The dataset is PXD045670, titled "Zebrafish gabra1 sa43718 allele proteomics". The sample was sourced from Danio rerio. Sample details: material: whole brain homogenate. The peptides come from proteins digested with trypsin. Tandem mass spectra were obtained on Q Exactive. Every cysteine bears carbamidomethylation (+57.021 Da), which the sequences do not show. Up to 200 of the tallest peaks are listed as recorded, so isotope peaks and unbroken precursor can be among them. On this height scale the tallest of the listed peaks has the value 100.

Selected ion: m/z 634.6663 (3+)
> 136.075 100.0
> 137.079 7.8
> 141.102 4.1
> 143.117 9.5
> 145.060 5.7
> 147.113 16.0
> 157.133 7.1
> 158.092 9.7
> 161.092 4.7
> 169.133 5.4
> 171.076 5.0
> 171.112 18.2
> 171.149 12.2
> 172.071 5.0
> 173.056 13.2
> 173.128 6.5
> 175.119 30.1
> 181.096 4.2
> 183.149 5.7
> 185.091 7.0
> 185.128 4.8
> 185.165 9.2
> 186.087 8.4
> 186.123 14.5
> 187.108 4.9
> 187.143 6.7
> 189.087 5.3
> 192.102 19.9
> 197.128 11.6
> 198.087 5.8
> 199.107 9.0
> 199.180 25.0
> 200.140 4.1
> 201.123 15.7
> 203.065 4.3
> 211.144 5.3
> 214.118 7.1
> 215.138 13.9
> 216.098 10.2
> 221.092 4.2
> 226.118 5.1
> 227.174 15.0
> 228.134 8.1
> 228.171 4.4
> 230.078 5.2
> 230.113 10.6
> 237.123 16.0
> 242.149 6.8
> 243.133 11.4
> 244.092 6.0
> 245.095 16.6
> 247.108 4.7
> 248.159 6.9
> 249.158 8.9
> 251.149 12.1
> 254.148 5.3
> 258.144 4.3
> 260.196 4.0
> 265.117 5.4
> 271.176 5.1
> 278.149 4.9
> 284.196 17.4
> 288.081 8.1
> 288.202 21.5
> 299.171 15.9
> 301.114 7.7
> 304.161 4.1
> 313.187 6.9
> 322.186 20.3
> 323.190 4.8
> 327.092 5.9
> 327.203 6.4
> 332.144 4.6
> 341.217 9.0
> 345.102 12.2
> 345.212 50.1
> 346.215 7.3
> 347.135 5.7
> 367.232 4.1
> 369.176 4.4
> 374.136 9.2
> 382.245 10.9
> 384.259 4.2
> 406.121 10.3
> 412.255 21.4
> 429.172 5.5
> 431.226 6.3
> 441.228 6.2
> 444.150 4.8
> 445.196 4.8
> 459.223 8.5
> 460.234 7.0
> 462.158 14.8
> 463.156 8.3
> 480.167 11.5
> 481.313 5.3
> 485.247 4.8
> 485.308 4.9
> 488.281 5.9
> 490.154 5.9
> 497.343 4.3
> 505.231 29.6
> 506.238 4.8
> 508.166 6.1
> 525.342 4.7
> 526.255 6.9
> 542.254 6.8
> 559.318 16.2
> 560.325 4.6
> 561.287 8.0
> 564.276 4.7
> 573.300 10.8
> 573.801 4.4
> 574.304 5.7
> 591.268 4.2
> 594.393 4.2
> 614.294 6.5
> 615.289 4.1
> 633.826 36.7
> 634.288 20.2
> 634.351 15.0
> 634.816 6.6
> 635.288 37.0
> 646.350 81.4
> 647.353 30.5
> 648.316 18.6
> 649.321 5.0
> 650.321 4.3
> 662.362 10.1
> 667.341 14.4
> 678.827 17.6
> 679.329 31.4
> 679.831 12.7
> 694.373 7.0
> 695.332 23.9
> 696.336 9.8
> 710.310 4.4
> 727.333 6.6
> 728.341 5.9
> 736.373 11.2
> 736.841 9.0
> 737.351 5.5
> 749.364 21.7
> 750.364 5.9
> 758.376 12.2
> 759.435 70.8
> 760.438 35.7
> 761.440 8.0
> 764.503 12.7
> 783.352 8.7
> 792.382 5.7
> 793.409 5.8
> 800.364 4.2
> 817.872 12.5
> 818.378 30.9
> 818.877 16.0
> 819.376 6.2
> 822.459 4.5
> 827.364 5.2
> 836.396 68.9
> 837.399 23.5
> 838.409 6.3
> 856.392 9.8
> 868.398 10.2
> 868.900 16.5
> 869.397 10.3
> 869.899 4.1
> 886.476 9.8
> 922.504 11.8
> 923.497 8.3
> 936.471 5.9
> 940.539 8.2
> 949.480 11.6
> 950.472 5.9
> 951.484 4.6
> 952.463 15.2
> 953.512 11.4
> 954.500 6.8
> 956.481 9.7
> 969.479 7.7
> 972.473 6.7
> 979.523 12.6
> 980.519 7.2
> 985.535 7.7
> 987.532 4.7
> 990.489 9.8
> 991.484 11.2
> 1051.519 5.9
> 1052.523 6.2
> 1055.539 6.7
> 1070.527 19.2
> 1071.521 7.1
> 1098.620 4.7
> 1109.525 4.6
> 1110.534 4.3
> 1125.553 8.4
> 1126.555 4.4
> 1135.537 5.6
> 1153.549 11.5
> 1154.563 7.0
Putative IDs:
1. ILNALQGNEISTSTDPTK - very high, 99%
Modified residues: none | Elemental formula: C80H136N22O31 | Calculated mass: 1900.9742 Da | Mass error: +1.5 ppm | Intensity explained: 17% | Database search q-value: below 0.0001 | Source protein: Apolipoprotein Bb, tandem duplicate 1 isoform X1 (apobb.1, A0A8M2B7H0) | Position in protein: 596-613 | Protein's organism: Danio rerio
Peaks accounted for:
147.113	y1
199.180	a2
227.174	b2
248.159	y2
299.171	internal-LNA
301.114	internal-GNE
313.187	internal-ALQ
327.203	y3-18
341.217	b3
345.212	y3
346.215	y3 isotope
384.259	a4
412.255	b4
429.172	internal-QGNE
460.234	y4
497.343	a5
525.342	b5
561.287	y5
648.316	y6
649.321	y6 isotope
650.321	y6 2nd isotope
749.364	y7
750.364	y7 isotope
836.396	y8
837.399	y8 isotope
838.409	y8 2nd isotope
936.471	b9-17
949.480	y9
Probably co-isolated: VVTLNQEYFR [z=2] - y1 175.119, y2 322.186, y3 485.247, y4 614.294, y6 856.392, y7 969.479, y8 1070.527